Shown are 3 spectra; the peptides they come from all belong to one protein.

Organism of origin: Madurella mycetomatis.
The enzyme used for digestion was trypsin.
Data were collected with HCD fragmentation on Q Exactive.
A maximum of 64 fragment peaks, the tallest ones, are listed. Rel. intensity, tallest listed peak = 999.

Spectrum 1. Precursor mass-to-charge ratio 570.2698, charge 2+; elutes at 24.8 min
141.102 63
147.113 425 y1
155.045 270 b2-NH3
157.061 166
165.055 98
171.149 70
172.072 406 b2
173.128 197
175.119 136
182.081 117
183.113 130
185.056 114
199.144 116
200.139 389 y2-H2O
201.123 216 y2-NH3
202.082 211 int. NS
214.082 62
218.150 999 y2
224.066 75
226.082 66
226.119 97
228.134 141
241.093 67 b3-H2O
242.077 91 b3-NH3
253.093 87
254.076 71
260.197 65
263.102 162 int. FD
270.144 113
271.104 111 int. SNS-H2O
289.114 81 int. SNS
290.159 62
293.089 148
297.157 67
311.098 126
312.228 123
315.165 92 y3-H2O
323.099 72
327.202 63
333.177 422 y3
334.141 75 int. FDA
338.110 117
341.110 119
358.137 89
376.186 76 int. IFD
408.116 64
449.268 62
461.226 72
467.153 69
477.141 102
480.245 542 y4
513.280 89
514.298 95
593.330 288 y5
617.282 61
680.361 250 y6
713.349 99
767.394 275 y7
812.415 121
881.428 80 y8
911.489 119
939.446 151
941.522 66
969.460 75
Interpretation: GNSNSSIFDAK
P(correct): 99%

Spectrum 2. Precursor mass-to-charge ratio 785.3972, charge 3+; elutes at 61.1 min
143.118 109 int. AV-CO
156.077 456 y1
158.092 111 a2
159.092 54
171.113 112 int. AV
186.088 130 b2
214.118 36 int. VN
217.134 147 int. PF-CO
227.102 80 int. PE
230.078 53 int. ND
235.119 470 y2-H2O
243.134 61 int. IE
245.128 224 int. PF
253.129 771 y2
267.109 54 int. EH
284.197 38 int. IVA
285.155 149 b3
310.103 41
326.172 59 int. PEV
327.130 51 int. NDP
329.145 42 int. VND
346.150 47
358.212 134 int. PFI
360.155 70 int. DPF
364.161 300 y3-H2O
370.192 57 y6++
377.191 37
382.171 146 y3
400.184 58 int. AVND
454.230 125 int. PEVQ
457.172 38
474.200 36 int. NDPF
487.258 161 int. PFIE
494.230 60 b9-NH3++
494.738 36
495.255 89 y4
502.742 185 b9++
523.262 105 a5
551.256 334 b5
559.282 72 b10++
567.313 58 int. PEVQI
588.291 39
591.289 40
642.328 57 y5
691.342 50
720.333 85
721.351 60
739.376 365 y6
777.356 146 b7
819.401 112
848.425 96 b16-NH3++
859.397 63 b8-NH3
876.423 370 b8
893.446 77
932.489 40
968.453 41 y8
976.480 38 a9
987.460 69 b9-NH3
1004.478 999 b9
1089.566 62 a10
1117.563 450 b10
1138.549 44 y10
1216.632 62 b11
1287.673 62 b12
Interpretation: NAVEHPEVQIVAVNDPFIEPH
P(correct): 99%

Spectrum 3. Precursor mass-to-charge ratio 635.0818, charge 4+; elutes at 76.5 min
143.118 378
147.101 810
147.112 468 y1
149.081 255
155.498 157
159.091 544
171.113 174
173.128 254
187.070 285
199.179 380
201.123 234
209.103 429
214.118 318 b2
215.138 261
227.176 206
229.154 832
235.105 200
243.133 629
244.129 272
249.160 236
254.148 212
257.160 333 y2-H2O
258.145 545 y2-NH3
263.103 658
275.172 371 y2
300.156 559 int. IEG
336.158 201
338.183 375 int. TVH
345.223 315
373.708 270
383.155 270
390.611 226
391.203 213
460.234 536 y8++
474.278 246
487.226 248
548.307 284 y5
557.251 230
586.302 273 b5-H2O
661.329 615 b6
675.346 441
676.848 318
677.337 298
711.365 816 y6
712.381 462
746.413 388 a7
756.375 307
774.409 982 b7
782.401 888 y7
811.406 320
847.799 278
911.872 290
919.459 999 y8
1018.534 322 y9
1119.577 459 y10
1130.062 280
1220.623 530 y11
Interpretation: VNDKFGIIEGLMTTVHAYTATQK
P(correct): 99%

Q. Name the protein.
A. Glyceraldehyde-3-phosphate dehydrogenase (MMYC01_202119, G0Z838).

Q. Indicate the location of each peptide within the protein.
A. NAVEHPEVQIVAVNDPFIEPH (20-40), VNDKFGIIEGLMTTVHAYTATQK (163-185), GNSNSSIFDAK (287-297).

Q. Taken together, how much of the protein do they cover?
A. Residue count: 55 covered of 337 total (16%).